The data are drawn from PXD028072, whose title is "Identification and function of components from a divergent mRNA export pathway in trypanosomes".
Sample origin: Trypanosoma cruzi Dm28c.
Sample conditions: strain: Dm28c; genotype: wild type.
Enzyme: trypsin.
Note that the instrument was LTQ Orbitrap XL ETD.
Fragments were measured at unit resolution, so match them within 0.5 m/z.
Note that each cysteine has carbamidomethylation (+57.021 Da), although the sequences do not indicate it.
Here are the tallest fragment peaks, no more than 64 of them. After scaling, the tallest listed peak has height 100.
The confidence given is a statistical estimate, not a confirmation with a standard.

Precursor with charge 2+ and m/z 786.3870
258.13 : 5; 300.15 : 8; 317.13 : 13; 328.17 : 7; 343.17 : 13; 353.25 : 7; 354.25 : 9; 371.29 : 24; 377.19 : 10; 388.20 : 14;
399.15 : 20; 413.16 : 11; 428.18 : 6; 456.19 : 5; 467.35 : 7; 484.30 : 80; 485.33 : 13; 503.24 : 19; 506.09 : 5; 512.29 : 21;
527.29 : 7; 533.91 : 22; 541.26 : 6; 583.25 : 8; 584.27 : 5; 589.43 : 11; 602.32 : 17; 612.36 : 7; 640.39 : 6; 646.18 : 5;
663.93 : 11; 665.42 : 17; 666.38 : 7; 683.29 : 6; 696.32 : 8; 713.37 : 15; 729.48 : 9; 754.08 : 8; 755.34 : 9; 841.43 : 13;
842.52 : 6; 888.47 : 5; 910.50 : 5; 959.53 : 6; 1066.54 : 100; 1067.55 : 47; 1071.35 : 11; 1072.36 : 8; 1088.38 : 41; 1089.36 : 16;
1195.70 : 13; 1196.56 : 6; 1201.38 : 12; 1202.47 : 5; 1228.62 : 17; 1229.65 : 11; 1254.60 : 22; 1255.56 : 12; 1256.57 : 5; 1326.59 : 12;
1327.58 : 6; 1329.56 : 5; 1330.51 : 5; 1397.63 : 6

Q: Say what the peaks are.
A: y3-H2O at 353.25, y3-NH3 at 354.25, y3 at 371.29, b3 at 377.19, y4-NH3 at 467.35, y4 at 484.30, b4 at 506.09, y9^2+ at 533.91, y10-H2O^2+ at 589.43, y11^2+ at 663.93, y6-NH3 at 696.32, y6 at 713.37, y12^2+ at 729.48, y7 at 841.43, y7 13C at 842.52, y9 at 1066.54, y9 13C at 1067.55, b9-NH3 at 1071.35, b9-NH3 13C at 1072.36, b9 at 1088.38, b9 13C at 1089.36, y10 at 1195.70, y10 13C at 1196.56, b10 at 1201.38, b10 13C at 1202.47, y11 at 1326.59, y11 13C at 1327.58, b12 at 1397.63

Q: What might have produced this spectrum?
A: NMMEPQKNDIPVR (almost certain)